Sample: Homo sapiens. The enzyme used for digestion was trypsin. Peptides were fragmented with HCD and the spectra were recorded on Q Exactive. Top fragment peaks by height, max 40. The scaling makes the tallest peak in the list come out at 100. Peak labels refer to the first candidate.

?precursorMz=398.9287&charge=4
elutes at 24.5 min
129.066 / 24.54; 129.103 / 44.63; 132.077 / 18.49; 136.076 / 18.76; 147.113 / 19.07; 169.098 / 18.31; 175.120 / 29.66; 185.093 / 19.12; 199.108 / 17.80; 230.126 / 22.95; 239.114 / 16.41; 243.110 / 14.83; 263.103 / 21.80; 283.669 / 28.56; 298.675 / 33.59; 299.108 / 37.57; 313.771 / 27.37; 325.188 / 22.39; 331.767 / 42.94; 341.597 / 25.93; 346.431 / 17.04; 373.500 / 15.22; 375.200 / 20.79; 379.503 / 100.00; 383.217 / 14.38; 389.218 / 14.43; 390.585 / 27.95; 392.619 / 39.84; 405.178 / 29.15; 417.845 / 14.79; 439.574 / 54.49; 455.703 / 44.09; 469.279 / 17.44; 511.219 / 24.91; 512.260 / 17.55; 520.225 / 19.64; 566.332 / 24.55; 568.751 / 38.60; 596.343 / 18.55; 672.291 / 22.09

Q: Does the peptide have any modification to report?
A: Yes. To be listed: carbamidomethylation on C9.

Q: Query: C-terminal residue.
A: Arginine, i.e. R.

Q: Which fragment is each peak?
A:
y1	175.120
y3	375.200
y4	512.260
y5	672.291
y6++	405.178
y7++	455.703
y8++	520.225
y9++	568.751
y9+++	379.503
y10+++	417.845
b2	243.110
y8-H2O++	511.219

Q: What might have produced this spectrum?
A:
1. NQVDPETHC[Carbamidomethyl]HAER (99%)

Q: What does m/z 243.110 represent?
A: Peak at m/z 243.110, assigned b2: the first 2 residues (NQ), charge 1+.